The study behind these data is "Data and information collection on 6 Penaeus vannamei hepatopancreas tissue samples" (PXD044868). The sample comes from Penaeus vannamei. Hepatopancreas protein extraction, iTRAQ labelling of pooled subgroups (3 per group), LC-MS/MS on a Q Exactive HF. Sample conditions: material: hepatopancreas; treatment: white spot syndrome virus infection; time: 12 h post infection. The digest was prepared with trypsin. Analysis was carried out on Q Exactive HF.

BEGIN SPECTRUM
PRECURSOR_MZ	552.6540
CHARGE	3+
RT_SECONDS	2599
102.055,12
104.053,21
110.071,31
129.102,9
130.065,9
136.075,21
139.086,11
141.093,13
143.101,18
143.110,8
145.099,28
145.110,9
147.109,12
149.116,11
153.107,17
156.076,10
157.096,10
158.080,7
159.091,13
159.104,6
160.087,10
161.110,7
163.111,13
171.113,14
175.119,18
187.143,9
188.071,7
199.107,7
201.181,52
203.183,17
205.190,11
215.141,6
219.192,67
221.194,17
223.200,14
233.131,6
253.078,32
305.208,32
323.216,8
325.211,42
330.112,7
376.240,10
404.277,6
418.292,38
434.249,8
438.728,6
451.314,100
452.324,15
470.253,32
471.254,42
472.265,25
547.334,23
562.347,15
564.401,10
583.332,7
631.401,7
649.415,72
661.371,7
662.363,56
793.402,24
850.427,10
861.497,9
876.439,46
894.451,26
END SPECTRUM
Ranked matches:
1) [iTRAQ8plex]-LEDMTLPTK[iTRAQ8plex] - 99%
Modified residues: an iTRAQ 8-plex tag on the N-terminus and an iTRAQ 8-plex tag on K9 | Elemental formula: C59[13C]14H126N16[15N]2O22S | Error: -1.4 ppm | Matched intensity: 39% | Bond coverage: 7 of 8 | Neutral mass: 1654.940 Da
Assigned peaks: 102.055 = immonium E, 104.053 = immonium M, 305.208 = whole tag, 325.211 = y3++, 418.292 = b1+, 451.314 = y1+, 547.334 = b2+, 631.401 = y3-H2O+, 649.415 = y3+, 662.363 = b3+, 793.402 = b4+, 876.439 = b5-H2O+, 894.451 = b5+